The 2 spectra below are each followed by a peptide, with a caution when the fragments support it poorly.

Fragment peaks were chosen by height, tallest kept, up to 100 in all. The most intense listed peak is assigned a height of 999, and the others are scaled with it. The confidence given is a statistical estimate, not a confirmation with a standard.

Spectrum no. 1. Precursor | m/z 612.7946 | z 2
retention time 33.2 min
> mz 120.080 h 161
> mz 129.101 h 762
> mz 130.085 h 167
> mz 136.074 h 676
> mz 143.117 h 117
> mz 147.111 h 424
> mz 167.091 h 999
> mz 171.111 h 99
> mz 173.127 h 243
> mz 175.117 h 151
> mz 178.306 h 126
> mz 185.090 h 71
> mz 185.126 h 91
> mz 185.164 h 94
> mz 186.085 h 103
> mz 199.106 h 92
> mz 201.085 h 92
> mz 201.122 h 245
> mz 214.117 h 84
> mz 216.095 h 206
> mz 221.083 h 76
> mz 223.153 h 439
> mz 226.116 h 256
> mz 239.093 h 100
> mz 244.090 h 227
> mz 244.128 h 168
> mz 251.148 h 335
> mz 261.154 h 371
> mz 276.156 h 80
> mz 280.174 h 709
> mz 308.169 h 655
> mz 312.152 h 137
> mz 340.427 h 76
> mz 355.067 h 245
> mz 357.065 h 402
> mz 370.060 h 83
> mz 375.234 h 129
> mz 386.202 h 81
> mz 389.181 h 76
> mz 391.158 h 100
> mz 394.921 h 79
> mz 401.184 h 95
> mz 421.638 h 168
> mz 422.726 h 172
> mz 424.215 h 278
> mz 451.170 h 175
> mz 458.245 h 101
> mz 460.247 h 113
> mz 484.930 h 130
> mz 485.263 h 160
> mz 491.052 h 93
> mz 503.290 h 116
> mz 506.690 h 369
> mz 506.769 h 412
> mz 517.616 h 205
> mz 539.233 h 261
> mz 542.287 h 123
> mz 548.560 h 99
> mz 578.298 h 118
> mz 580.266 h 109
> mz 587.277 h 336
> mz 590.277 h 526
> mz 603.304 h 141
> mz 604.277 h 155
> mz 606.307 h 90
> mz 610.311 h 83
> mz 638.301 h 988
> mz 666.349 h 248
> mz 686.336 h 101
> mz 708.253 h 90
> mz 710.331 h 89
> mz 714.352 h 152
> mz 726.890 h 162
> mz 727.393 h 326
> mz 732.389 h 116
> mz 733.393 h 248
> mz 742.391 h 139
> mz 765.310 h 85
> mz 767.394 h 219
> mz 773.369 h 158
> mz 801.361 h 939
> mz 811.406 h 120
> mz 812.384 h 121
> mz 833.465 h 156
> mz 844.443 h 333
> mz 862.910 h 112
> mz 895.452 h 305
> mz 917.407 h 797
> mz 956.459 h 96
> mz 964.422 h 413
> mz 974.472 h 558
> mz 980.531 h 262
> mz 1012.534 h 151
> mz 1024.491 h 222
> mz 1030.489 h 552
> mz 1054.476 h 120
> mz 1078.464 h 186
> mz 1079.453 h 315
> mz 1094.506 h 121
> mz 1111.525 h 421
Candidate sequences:
- H(cam)LC(cam)AVYYNK	0.65
- (cam)-HLC(cam)AVYYNK	0.20
Ions assigned (top candidate):
y1 147.111
y2 261.154
y3 424.215
y4 587.277
y5 686.336
y7 917.407
y8 1030.489
b2 308.169
b4 539.233
b5 638.301
b6 801.361
b6^2 401.184
b7 964.422
b8 1078.464
y1-H2O 129.101
y1-NH3 130.085
y2-NH3 244.128
a1 167.091
a2 280.174
a6 773.369
precursor-NH3^2 604.277
imm. Y 136.074

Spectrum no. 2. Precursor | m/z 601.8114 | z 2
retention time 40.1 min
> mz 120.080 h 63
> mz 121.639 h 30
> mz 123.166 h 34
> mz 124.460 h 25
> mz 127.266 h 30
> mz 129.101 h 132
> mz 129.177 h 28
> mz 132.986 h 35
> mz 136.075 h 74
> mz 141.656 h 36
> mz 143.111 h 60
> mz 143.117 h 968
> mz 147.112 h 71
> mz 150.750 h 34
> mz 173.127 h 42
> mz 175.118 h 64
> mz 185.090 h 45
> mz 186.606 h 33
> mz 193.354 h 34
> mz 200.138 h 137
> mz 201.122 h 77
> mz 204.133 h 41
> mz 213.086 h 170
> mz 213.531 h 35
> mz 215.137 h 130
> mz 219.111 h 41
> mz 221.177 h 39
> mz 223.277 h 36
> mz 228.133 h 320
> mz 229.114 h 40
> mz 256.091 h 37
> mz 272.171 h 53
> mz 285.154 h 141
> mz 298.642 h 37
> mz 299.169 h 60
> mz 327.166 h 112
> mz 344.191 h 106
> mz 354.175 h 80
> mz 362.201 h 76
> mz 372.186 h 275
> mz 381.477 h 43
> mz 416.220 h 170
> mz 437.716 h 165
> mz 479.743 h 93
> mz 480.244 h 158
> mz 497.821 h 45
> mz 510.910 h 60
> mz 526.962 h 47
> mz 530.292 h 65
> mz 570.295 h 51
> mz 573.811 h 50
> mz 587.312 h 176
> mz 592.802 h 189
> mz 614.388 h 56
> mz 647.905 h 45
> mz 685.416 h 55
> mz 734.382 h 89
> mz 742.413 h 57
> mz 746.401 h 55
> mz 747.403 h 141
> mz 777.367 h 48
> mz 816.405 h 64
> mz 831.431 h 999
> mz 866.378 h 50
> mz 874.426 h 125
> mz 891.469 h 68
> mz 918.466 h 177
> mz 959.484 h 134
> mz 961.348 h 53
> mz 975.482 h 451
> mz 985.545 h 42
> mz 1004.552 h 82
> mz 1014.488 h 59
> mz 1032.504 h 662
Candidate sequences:
- (cam)-LGGSPFGPAGTGK	0.80
Ions assigned:
y1 147.112
y2 204.133
y4 362.201
y6 530.292
y7 587.312
y8 734.382
y9 831.431
y9^2 416.220
y10 918.466
y11 975.482
y12 1032.504
b2 228.133
b3 285.154
b4 372.186
y1-H2O 129.101
y4-H2O 344.191
y12-H2O 1014.488
b4-H2O 354.175
a1 143.117
a2 200.138
precursor-H2O^2 592.802
int. SP 185.090
int. PAGT 327.166
imm. F 120.080

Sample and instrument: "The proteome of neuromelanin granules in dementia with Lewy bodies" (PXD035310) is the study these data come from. Species sampled: Homo sapiens. Laser microdissected neuromelanin granules or surrounding substantia nigra tissue; formic acid, sonication, DTT/iodoacetamide, trypsin digestion; nano LC C18 105 min gradient on Orbitrap Fusion Lumos, DDA with HCD or PRM; label-free quantification. Protein cleavage by trypsin. Acquisition details: instrument Orbitrap Fusion Lumos, fragmentation HCD.